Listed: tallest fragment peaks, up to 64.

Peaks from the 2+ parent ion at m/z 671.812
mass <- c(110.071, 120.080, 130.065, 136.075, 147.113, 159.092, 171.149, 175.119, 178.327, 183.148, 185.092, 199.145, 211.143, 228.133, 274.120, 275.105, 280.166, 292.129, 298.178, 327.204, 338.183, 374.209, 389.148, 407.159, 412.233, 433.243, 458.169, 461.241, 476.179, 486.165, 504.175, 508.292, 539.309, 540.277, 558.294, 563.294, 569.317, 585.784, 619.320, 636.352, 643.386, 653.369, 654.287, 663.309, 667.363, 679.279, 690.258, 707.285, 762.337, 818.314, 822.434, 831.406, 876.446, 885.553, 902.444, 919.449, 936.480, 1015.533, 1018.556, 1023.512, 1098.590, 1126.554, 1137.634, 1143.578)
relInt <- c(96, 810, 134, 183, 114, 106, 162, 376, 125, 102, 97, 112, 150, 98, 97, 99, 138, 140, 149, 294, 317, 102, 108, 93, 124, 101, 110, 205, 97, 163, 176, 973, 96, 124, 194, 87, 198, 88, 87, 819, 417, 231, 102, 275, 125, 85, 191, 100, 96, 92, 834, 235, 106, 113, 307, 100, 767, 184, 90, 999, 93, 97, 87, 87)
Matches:
#1 DGFSNWQGLYR, probability 0.99
Elemental formula: C61H83N17O18 | Calculated mass: 1341.6102 Da | Explained intensity: 56% | Bonds covered: 8 of 10 | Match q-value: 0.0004 | Neutral mass: 1341.609 Da
What each peak is: 175.12 is y1, 338.18 is y2, 508.29 is y4, 636.35 is y5, 822.43 is y6, 936.48 is y7, 1023.51 is y8, 585.78 is y9(2+), 407.16 is b4, 707.29 is b6, 619.32 is y5-NH3, 919.45 is y7-NH3, 389.15 is b4-H2O, 504.18 is b5-NH3, 690.26 is b6-NH3, 818.31 is b7-NH3, 292.13 is a3, 663.31 is parent-NH3(2+), 120.08 is imm(F), 136.08 is imm(Y), 159.09 is imm(W)

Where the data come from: The study covers Yarrowia lipolytica and Rhodotorula toruloides. Sample conditions: strain: IFO0880; material: cells; method: label-free data-dependent acquisition, Orbitrap Fusion Lumos. Digestion protease: trypsin. For these spectra the fragmentation method was HCD.